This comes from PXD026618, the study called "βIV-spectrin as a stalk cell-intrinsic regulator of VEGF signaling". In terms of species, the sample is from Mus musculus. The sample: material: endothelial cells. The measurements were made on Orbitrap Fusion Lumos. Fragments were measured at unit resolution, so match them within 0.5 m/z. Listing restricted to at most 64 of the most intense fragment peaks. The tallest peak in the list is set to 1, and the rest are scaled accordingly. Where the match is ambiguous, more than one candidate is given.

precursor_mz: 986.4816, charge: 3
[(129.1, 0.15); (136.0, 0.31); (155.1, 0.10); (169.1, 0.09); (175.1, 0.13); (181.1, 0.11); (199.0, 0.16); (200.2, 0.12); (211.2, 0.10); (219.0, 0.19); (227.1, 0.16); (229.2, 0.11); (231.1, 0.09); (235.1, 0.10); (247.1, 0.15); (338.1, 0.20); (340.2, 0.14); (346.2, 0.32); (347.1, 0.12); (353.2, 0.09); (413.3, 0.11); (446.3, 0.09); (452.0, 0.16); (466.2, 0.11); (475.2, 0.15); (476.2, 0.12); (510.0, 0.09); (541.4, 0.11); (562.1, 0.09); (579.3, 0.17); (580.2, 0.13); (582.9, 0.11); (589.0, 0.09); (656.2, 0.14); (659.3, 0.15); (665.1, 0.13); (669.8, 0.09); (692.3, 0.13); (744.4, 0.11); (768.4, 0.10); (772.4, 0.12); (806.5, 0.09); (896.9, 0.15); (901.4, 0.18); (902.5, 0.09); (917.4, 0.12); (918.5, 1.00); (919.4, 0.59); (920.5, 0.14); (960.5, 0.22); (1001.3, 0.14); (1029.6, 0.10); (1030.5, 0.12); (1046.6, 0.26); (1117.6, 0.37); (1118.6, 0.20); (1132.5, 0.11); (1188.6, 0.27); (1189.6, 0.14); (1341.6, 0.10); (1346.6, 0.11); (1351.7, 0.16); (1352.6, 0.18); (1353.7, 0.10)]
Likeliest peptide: M(ox)VVEPSLQDDSEFLYAAQPELLQYR, probability 99%
PTMs: oxidation on M1
Monoisotopic mass: 2956.4164 Da
Intensity explained: 56%
Cleavages seen: 16 of 24
Marked peaks: 136.0 is Imm-Y; 175.1 is y1; 219.0 is a2; 247.1 is b2; 338.1 is y2; 346.2 is b3; 466.2 is y3; 475.2 is b4; 579.3 is y4; 659.3 is b6; 692.3 is y5; 744.4 is a7; 772.4 is b7; 806.5 is y13^2+; 901.4 is y7-17; 902.5 is y7-17 M+1; 918.5 is y7; 919.4 is y7 M+1; 1029.6 is y17^2+ or y8-17; 1046.6 is y8; 1117.6 is y9; 1118.6 is y9 M+1; 1188.6 is y10; 1189.6 is y10 M+1; 1346.6 is b12; 1351.7 is y11